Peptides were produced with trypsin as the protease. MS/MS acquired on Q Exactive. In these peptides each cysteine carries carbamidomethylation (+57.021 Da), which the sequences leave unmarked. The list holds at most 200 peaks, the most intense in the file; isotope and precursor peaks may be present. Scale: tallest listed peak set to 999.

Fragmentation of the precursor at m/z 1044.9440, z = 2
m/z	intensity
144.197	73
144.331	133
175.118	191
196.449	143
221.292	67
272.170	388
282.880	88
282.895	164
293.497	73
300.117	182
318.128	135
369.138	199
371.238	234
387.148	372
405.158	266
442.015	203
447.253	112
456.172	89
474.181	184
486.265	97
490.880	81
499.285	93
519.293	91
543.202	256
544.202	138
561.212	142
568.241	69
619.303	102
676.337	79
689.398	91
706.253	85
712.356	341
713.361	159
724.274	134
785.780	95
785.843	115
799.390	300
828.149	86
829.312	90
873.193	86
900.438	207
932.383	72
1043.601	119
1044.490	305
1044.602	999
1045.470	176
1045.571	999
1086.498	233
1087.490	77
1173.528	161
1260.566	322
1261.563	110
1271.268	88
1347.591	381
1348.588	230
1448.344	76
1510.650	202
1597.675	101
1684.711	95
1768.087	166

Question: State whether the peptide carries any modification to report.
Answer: Reportable modification: yes; acetylation on the N-terminus.

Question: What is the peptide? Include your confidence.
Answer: [+42.0106]-SSTSSSYSSSGETSPEDVPR 99%

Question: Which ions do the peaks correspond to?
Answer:
175.118,y1
272.170,y2
300.117,b3-H2O
318.128,b3
371.238,y3
387.148,b4-H2O
405.158,b4
474.181,b5-H2O
486.265,y4
561.212,b6-H2O
712.356,y6
713.361,y6 isotope
724.274,b7-H2O
799.390,y7
829.312,b8
900.438,y8
1086.498,y10
1173.528,y11
1260.566,y12
1261.563,y12 isotope
1347.591,y13
1348.588,y13 isotope
1510.650,y14
1597.675,y15
1684.711,y16

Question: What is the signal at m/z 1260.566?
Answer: The peak at m/z 1260.566 is y12: the last 12 residues (SSGETSPEDVPR), charge 1+.

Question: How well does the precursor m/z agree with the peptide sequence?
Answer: Error in ppm: -1.6 (calculated m/z 1044.9456).

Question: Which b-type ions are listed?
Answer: b3, b4 and b8.